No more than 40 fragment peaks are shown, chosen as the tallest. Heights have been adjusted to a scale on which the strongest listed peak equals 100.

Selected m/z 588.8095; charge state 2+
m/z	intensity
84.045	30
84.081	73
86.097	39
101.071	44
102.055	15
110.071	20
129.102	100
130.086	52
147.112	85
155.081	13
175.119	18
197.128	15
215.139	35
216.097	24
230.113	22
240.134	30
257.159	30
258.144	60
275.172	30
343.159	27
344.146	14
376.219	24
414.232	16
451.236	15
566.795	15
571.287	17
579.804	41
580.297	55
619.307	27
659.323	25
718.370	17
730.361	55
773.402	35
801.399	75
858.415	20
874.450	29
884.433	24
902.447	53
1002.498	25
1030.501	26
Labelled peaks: y1-H2O (129.10); y1 (147.11); b8 (801.40); K-NH3 immonium (84.08); y2-NH3 (258.14); parent-NH3 2+ (580.30); b7 (730.36); b9 (902.45); y1-NH3 (130.09); Q immonium (101.07); parent-H2O 2+ (579.80); a8 (773.40); y2 (275.17); Q-NH3 immonium (84.05); y2-H2O (257.16); a9 (874.45); b10 (1030.50); y10-H2O (1002.50); b6 (659.32); b9-H2O (884.43); y3 (376.22); GAS internal (216.10); TQ internal (230.11)
Call: RWGASTAATQK
ID confidence: almost certain, 99%
Elemental formula: C50H81N17O16; Backbone bonds with an ion: 5 of 10; Species: Mus musculus; Precursor neutral mass: 1175.604 Da

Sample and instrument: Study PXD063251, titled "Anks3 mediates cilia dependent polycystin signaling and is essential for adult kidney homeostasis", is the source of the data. Species of origin: Mus musculus. Experimental condition: strain: Pkd1 flox/flox; Pax8rtTA; TetOCre; material: primary kidney cell culture; extract: anti-Anks3 immunoprecipitate, 75 kDa gel band. The proteins had been digested by trypsin. Which instrument? Q Exactive Plus.